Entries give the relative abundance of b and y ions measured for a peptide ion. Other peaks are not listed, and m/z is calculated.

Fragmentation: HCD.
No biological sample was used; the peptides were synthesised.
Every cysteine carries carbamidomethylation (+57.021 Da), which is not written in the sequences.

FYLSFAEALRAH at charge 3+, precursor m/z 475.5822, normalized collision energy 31
156.08;44% y1
227.11;12% y2
248.65;2% y4^2
311.14;58% b2
348.69;10% y6^2
383.21;20% y3
384.21;29% y7^2
424.22;3% b3
457.75;53% y8^2
496.30;37% y4
501.26;74% y9^2
557.80;57% y10^2
567.34;75% y5
639.34;11% y11^2
696.38;92% y6
767.42;100% y7
914.48;35% y8
1001.52;42% y9

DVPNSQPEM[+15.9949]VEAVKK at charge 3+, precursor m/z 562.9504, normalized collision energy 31
147.11;10% y1
215.10;30% b2
275.21;15% y2
337.22;3% y6^2
374.28;5% y3
410.73;7% y7^2
445.31;15% y4
523.78;28% y9^2
574.36;22% y5
631.33;12% y11^2
673.42;17% y6
688.35;15% y12^2
736.87;100% y13^2
820.46;12% y7
949.50;3% y8
1046.56;40% y9
1261.65;7% y11

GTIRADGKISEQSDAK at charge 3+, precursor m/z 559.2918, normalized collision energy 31
147.11;38% y1
159.08;6% b2
218.15;97% y2
400.22;13% b8^2
420.21;7% y4
439.22;4% y8^2
456.77;35% b9^2
500.28;11% b10^2
531.77;30% y10^2
548.27;12% y5
564.80;7% b11^2
614.33;59% b6
628.83;5% b12^2
671.35;22% b7
672.35;10% b13^2
677.31;18% y6
729.86;100% b14^2
764.34;98% y7
799.44;46% b8
877.43;25% y8
912.53;6% b9

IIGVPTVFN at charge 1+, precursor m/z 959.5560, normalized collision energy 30
133.06;5% y1
227.18;15% b2
280.13;14% y2
284.20;34% b3
379.20;8% y3
383.27;13% b4
577.30;100% y5
581.37;8% b6